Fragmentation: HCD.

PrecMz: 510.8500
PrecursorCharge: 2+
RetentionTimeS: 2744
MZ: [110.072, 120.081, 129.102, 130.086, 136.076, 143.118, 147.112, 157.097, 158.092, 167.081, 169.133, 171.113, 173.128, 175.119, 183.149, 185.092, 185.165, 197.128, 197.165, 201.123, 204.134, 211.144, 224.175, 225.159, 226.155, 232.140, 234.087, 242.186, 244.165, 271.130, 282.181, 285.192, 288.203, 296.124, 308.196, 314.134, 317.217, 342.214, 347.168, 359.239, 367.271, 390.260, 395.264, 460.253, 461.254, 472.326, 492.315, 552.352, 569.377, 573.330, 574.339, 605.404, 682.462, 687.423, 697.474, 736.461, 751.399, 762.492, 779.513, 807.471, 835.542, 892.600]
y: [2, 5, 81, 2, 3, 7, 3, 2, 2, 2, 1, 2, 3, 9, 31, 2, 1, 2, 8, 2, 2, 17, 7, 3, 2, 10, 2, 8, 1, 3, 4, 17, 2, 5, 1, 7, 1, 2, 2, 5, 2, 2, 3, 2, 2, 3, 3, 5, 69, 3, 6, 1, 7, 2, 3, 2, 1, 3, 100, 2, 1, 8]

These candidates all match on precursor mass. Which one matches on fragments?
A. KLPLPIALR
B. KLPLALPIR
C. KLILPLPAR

Candidate A. b and y ion matches: 11 for A, 9 for B and 5 for C.

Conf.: high
Peak labels:
mz,ion
779.51,y7
569.38,y5
183.15,int(LP-CO)
211.14,int(LP)
285.19,y5^2
175.12,y1
892.60,y8
242.19,b2
682.46,y6
224.18,b2-H2O
359.24,y3
552.35,y5-NH3
282.18,int(PIA)
762.49,y7-NH3
225.16,b2-NH3
472.33,y4
395.26,int(LPIA)
492.32,int(PLPIA)
158.09,y1-NH3
390.26,y7^2
288.20,y2
342.21,y3-NH3
605.40,int(PLPIAL)
308.20,int(PLP)